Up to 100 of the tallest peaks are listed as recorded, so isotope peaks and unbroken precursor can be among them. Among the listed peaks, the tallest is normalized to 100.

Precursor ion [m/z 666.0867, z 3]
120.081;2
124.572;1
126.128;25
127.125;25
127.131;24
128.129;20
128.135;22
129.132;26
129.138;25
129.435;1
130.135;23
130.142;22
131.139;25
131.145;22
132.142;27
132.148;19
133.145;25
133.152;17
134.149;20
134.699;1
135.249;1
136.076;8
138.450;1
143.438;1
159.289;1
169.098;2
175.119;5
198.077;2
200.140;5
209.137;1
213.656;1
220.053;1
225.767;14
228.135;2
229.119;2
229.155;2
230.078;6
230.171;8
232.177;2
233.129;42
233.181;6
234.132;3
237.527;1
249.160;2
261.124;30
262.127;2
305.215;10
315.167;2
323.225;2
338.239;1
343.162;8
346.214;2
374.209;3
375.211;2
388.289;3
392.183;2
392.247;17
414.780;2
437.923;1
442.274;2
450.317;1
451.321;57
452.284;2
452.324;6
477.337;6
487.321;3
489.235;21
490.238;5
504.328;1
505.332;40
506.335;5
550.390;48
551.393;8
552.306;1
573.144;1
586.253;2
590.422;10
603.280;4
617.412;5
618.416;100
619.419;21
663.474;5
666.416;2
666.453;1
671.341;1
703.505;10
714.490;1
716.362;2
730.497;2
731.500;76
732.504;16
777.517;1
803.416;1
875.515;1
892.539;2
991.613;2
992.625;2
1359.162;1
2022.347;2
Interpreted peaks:
reporter 126.128
reporter 127.125
reporter 127.131
reporter 128.129
reporter 128.135
reporter 129.132
reporter 129.138
reporter 130.135
reporter 130.142
reporter 131.139
reporter 131.145
reporter 132.142
reporter 132.148
reporter 133.145
reporter 133.152
reporter 134.149
imm. Y 136.076
int NL-CO 200.140
int NL 228.135
int LD 229.119
int DN 230.078
int PY-CO 233.129
int PY-CO M+1 234.132
int PY 261.124
int PY M+1 262.127
cleaved tag 305.215
int LDN 343.162
int IPY 374.209
int YLD 392.183
b1 392.247
y1 451.321
y1 M+1 452.324
a2 477.337
b2-H2O 487.321
int PYLD 489.235
int PYLD M+1 490.238
b2 505.332
b2 M+1 506.335
y2 550.390
y2 M+1 551.393
a3 590.422
int PYLDN 603.280
b3 618.416
b3 M+1 619.419
y3 663.474
a4 703.505
int PYLDNL 716.362
b4 731.500
b4 M+1 732.504
y4 777.517
y5-NH3 875.515
y5 892.539
b6 991.613
b6 M+1 992.625
Ranked matches:
1) [+304.2071]-SLLIPYLDNLVK[+304.2071] [99%]
Modified residues: a TMTpro tag on the N-terminus and a TMTpro tag on K12; Calculated monoisotopic mass: 1995.2265 Da; Error: +5.9 ppm; Matched intensity: 91%; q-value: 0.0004

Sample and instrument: The sample comes from Rattus norvegicus. Sample details: material: whole brain. Digest: trypsin. Recorded with HCD fragmentation (instrument: Orbitrap Fusion).